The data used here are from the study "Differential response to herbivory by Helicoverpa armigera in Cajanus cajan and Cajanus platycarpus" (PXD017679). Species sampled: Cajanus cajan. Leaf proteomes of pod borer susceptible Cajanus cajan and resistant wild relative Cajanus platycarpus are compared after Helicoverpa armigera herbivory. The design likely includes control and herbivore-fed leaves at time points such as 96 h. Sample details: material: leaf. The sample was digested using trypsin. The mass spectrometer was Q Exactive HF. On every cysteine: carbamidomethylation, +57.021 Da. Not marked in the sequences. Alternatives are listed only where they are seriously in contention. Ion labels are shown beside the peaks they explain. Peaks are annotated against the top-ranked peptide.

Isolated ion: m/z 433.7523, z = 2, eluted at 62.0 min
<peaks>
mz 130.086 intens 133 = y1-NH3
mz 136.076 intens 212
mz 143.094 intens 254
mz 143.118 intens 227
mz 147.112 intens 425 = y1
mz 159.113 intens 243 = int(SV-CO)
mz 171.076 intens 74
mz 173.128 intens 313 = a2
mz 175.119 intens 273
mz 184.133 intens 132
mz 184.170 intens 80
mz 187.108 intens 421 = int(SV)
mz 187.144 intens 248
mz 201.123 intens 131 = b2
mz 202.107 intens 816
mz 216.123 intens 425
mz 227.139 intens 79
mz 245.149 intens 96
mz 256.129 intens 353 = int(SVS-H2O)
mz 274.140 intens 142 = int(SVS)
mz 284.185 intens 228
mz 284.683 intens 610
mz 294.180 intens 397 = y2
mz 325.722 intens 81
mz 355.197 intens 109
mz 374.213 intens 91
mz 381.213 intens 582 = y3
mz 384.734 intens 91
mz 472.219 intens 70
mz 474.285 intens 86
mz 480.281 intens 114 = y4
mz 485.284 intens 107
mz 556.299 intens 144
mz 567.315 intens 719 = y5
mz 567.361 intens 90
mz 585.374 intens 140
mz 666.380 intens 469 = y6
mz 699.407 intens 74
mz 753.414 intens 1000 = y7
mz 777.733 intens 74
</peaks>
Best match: ISVSVSFK (firm)
Modified residues: none; Formula: C40H67N9O12; Theoretical neutral mass: 865.4909 Da; Intensity explained: 53%; Bonds covered: 7 of 7; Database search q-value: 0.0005; From protein: Patellin-3 (KK1_022437, A0A151TP77); Location: 51-58; Taxon: Cajanus cajan; Measured neutral mass: 865.490 Da; Order not fixed by the main ion series: none